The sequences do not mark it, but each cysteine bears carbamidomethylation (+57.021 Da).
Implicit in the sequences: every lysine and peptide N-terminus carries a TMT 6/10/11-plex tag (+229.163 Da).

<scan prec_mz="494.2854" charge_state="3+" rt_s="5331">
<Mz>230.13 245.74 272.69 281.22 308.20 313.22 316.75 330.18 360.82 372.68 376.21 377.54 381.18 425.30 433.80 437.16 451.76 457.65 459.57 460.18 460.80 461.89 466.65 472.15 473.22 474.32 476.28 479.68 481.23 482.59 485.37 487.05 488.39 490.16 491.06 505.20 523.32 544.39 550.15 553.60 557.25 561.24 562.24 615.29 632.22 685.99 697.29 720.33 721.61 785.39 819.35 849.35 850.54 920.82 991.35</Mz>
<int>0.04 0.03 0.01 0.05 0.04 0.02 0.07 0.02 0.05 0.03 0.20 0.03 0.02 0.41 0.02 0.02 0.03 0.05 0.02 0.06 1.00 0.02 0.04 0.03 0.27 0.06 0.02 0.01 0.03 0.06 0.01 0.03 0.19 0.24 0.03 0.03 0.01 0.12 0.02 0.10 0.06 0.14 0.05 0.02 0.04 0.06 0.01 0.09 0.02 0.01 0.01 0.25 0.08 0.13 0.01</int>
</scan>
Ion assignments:
* 245.74 = y2 2+
* 281.22 = y3 2+
* 316.75 = y4 2+
* 360.82 = b4 2+
* 376.21 = y1
* 381.18 = y5 2+
* 425.30 = b5 2+
* 451.76 = b6-H2O 2+
* 460.80 = b6 2+
* 473.22 = y2-NH3
* 474.32 = y2-NH3 M+1
* 488.39 = p-H2O 3+
* 490.16 = y2
* 491.06 = y2 M+1
* 544.39 = b8-H2O 2+
* 553.60 = b8 2+
* 557.25 = b3
* 561.24 = y3
* 562.24 = y3 M+1
* 615.29 = y4-NH3
* 632.22 = y4
* 720.33 = b4
* 849.35 = b5
* 850.54 = b5 M+1
Top hit: VDLYEAANK [firm, 99%]
Chemical formula: C61[13C]8H111N13[15N]2O20
Precursor mass error: +0.3 ppm
Species: Mus musculus
Neutral mass: 1479.834 Da
Residues whose order the peaks leave open: V1-L3

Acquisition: Species listed for the study: Homo sapiens and Mus musculus. Sample details: material: hippocampus; tmt channels: Ubqln2 knockout and wild type littermates mixed; method: TMT10-plex SPS-MS3, Orbitrap Fusion; fraction: 6. The protease used was trypsin. For these spectra the fragmentation method was CID. Fragments were measured at unit resolution, so match them within 0.5 m/z.